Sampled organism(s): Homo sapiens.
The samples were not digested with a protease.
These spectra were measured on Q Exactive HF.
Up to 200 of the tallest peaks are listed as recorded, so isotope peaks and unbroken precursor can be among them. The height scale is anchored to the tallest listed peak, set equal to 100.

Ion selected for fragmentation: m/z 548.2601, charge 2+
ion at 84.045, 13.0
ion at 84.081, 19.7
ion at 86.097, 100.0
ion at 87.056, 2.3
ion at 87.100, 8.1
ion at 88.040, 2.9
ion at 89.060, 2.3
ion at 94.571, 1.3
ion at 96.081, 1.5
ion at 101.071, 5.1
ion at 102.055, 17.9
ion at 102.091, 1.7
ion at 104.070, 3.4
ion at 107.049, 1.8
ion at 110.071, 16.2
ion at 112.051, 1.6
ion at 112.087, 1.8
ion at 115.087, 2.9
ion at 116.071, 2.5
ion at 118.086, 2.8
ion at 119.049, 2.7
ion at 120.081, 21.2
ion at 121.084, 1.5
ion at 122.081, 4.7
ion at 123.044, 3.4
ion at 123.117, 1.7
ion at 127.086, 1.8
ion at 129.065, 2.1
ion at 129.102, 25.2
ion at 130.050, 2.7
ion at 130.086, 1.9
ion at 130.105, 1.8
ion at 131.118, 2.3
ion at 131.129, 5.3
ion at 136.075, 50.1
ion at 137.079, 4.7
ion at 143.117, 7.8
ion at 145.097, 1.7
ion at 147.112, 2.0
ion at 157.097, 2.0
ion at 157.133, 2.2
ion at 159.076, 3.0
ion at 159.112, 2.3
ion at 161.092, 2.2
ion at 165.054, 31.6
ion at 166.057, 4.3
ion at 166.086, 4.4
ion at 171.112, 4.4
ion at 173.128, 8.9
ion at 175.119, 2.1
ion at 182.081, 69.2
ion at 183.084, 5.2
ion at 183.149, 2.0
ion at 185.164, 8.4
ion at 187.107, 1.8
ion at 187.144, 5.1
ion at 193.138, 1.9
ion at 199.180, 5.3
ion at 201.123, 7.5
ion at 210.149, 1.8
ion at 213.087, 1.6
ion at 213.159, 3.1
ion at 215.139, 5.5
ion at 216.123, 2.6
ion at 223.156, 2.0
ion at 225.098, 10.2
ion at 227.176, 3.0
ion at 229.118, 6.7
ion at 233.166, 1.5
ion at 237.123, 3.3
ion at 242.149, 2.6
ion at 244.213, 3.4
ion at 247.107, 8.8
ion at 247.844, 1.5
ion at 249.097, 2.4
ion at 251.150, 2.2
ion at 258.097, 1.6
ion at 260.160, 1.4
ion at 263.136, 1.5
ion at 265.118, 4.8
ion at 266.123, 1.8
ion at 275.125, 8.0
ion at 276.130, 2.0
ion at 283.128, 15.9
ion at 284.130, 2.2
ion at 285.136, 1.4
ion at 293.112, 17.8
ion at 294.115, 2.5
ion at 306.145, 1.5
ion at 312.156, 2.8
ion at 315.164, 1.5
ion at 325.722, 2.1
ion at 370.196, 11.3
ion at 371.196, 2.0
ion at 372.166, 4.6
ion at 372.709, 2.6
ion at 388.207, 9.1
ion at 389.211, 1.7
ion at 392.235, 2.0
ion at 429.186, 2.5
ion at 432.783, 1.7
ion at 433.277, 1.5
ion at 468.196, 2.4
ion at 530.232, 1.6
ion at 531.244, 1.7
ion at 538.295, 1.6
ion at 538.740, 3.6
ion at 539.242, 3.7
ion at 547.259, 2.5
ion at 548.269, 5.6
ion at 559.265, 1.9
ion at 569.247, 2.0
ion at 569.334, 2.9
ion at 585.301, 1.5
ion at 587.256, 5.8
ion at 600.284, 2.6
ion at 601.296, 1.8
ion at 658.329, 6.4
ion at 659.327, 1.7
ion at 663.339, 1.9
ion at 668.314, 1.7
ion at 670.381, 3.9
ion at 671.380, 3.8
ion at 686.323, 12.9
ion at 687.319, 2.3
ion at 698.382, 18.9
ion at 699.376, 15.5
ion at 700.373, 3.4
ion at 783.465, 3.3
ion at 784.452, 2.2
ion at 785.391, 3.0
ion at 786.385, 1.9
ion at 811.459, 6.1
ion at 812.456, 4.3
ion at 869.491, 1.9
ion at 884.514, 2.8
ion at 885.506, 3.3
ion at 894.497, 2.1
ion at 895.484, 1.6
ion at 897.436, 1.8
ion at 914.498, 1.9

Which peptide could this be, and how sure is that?
SHFGTGVVEY (near certain, 99%)

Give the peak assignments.
y1+ at 182.081 | b2+ at 225.098 | b3+ at 372.166 | b4+ at 429.186 | b5+ at 530.232 | b6+ at 587.256 | b7+ at 686.323 | b8+ at 785.391 | y2-H2O+ at 293.112 | b6-H2O+ at 569.247 | b7-H2O+ at 668.314 | a6+ at 559.265 | a7+ at 658.329 | internal FGT at 306.145 | internal GTGV at 315.164 | E-H2O immonium at 84.045 | E immonium at 102.055 | H immonium at 110.071 | F immonium at 120.081 | Y immonium at 136.075 | F immonium 13C at 121.084 | Y immonium 13C at 137.079 | y1+ 13C at 183.084 | y2-H2O+ 13C at 294.115 | a7+ 13C at 659.327